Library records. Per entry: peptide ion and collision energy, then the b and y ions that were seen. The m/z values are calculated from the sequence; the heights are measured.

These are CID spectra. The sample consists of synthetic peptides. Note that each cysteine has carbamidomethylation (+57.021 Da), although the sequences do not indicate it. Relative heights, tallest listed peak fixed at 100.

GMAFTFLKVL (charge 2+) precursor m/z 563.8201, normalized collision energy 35
    189.07 <2> <b2>
    231.17 <33> <y2>
    260.11 <7> <b3>
    310.21 <2> <y5²⁺>
    359.27 <24> <y3>
    360.74 <4> <y6²⁺>
    407.17 <8> <b4>
    434.27 <3> <y7²⁺>
    448.74 <29> <b8²⁺>
    469.79 <7> <y8²⁺>
    472.35 <11> <y4>
    498.27 <58> <b9²⁺>
    508.22 <10> <b5>
    535.31 <18> <y9²⁺>
    619.42 <17> <y5>
    655.29 <10> <b6>
    720.47 <27> <y6>
    768.37 <36> <b7>
    867.53 <25> <y7>
    896.47 <81> <b8>
    938.57 <13> <y8>
    995.54 <100> <b9>

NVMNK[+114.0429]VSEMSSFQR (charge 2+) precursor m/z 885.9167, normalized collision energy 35
    303.18 <4> <y2>
    345.16 <4> <b3>
    442.70 <1> <y7²⁺>
    450.25 <11> <y3>
    459.20 <4> <b4>
    537.28 <26> <y4>
    574.27 <2> <b9²⁺>
    624.31 <51> <y5>
    656.82 <8> <y10²⁺>
    701.34 <17> <b5>
    713.84 <11> <y11²⁺>
    755.35 <46> <y6>
    779.36 <43> <y12²⁺>
    798.86 <2> <b13²⁺>
    800.41 <32> <b6>
    828.90 <20> <y13²⁺>
    971.43 <100> <y8>
    1016.48 <11> <b8>
    1070.49 <51> <y9>
    1147.52 <16> <b9>
    1234.56 <12> <b10>
    1312.63 <13> <y10>
    1321.59 <5> <b11>
    1426.67 <9> <y11>
    1468.66 <4> <b12>
    1557.71 <8> <y12>
    1596.71 <4> <b13>

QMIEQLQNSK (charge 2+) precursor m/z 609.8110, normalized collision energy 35
    234.14 <12> <y2>
    260.11 <12> <b2>
    348.19 <62> <y3>
    373.19 <25> <b3>
    476.25 <88> <y4>
    480.26 <25> <y8²⁺>
    589.33 <75> <y5>
    717.39 <88> <y6>
    846.43 <100> <y7>
    959.52 <62> <y8>